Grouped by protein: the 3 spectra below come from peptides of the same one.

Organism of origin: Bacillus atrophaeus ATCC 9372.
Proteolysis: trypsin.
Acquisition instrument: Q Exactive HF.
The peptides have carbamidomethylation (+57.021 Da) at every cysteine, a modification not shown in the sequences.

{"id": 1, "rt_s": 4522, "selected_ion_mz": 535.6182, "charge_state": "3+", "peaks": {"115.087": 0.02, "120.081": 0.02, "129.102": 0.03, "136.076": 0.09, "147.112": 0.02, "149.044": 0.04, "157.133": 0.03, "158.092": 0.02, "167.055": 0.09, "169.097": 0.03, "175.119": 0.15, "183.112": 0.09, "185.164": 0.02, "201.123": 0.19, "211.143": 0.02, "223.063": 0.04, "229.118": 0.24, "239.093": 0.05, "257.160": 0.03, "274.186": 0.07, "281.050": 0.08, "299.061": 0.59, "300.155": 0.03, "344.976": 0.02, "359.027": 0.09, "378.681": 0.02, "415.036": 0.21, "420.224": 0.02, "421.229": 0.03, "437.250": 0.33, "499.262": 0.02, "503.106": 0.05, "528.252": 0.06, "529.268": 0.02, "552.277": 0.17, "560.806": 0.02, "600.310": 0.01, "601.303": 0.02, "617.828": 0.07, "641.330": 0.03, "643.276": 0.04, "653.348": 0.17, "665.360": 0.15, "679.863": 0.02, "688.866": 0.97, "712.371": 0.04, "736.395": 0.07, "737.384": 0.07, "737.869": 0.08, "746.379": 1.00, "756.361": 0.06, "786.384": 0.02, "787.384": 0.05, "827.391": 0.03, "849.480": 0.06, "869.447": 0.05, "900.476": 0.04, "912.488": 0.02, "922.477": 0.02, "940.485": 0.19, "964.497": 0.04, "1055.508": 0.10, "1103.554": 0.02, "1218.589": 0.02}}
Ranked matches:
#1 IDAANRDLALDYVR [very strong, 99%]
Labelled peaks:
ion	m/z
immonium Y	136.076
y1-17	158.092
y1	175.119
a2	201.123
b2	229.118
y2-17	257.160
y2	274.186
b3	300.155
b7^2	378.681
y3-17	420.224
y3	437.250
NRDL internal	499.262
y4	552.277
y9^2	560.806
y10^2	617.828
b6	641.330
y11^2	653.348
y5	665.360
y12-18^2	679.863
y12^2	688.866
y6	736.395
y13-17^2	737.869
y13^2	746.379
b7	756.361
y7	849.480
b8	869.447
a9	912.488
b9-18	922.477
b9	940.485

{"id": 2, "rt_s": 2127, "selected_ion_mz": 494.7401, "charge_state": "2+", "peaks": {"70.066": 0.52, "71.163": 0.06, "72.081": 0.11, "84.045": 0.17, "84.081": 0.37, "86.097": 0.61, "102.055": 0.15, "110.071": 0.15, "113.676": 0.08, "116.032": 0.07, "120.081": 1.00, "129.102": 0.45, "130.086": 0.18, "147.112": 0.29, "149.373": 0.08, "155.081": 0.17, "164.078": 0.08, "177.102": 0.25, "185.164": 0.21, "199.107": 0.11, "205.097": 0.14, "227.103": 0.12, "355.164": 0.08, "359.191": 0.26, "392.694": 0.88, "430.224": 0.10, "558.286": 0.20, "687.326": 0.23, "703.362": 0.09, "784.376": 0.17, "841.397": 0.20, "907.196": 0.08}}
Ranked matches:
#1 FGPEQAPDK [very strong, 99%]
Labelled peaks:
ion	m/z
immonium P	70.066
immonium E-18	84.045
immonium K-17	84.081
immonium E	102.055
immonium F	120.081
y1-18	129.102
y1-17	130.086
y1	147.112
GP internal	155.081
a2	177.102
PE-28 internal	199.107
b2	205.097
PE internal	227.103
y3	359.191
y7^2	392.694
y4	430.224
y5	558.286
y6	687.326
y7	784.376
y8	841.397

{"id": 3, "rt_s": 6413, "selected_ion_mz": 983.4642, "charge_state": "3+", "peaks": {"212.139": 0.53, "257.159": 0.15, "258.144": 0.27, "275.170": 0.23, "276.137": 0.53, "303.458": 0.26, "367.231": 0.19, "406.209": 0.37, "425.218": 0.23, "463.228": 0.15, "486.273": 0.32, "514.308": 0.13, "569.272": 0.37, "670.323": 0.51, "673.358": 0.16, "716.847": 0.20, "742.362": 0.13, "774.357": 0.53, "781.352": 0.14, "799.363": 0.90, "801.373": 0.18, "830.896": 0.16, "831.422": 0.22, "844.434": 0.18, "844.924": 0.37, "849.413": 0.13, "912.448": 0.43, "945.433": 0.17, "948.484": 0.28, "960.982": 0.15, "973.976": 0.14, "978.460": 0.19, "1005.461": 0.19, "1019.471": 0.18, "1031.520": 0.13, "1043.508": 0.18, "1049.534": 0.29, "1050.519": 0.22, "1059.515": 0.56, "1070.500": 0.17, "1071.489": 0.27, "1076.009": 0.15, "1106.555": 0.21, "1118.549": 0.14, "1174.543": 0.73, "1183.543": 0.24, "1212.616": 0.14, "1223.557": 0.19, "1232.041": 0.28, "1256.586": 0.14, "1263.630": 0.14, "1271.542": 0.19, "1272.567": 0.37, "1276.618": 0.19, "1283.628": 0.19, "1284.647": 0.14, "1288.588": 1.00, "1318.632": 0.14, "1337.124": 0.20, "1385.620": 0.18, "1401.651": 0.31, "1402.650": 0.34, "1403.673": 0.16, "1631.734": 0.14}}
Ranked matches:
#1 M(ox)KPLPHEVTGPDNDLNDFIETYMQK [very strong, 99%]
Labelled peaks:
ion	m/z
b2-64	212.139
y2-18	257.159
y2-17	258.144
y2	275.170
b2	276.137
y3	406.209
b7^2	425.218
PHEV internal	463.228
b4	486.273
y4	569.272
y5	670.323
PLPHEV internal	673.358
b13^2	716.847
b14^2	774.357
y6-18	781.352
y6	799.363
b15^2	830.896
b7-18	831.422
b7	849.413
y7	912.448
b17^2	945.433
b8	948.484
b9-18	1031.520
b9	1049.534
y8	1059.515
b10	1106.555
y9	1174.543
y20^2	1183.543
y21-17^2	1223.557
y21^2	1232.041
y10-17	1271.542
y10	1288.588
b12	1318.632
y23^2	1337.124
y11	1401.651
y11 isotope	1402.650

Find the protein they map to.
DUF2278 family protein (BATR1942_13790, A0ABM5M0W9).

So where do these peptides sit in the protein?
IDAANRDLALDYVR (80-93), MKPLPHEVTGPDNDLNDFIETYMQK (102-126), FGPEQAPDK (141-149).

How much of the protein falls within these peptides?
A total of 48 of 225 residues (21%).